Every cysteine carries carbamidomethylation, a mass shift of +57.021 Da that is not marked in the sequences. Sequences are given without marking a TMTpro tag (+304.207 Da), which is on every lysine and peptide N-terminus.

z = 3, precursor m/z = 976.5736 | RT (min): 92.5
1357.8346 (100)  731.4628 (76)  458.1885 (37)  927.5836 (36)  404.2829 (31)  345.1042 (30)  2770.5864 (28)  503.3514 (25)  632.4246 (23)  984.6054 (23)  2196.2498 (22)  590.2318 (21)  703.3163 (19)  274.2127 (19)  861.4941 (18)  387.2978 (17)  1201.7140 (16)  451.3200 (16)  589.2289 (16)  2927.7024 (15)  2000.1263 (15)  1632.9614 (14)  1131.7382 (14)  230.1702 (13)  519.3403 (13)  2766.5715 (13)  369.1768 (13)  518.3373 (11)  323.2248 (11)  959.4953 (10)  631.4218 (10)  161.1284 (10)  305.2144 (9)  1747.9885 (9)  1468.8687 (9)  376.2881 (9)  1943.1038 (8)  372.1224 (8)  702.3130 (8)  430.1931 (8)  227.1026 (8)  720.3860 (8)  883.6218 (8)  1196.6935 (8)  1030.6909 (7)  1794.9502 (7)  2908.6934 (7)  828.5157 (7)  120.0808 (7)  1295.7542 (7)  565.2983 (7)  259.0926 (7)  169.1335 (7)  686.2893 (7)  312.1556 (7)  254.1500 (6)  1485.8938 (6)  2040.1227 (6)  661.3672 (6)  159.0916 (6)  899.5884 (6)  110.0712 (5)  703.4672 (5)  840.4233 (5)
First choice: VVVEPVGPVDFQPETFKK (very high)
Formula: C119[13C]21H222N24[15N]6O36
Error: +0.0 ppm
Backbone bonds with an ion: 14 of 17
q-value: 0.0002
Neutral mass: 2926.699 Da
Order taken from the database: V3-E4, P8-V9, P13-E14
Peak identities: immonium F at 120.08, internal EP at 227.10, internal PVG at 254.15, whole tag at 305.21, internal PVD at 312.16, internal GPVD at 369.18, a1 at 376.29, b1 at 404.28, y1 at 451.32, b2 at 503.35, internal PVGPVD at 565.30, a4 at 703.47, b4 at 731.46, b5 at 828.52, y2 at 883.62, a6 at 899.59, b6 at 927.58, b7 at 984.61, y3 at 1030.69, y4 at 1131.74, b10 at 1295.75, y6 at 1357.83, y7-17 at 1468.87, y7 at 1485.89, y8 at 1632.96, y9 at 1747.99, parent at 2927.70

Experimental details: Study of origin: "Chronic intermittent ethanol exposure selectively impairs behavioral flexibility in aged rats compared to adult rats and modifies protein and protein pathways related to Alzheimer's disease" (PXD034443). The sample originates from Rattus norvegicus. The proteins were cleaved with trypsin. Tandem mass spectra were obtained on Q Exactive HF.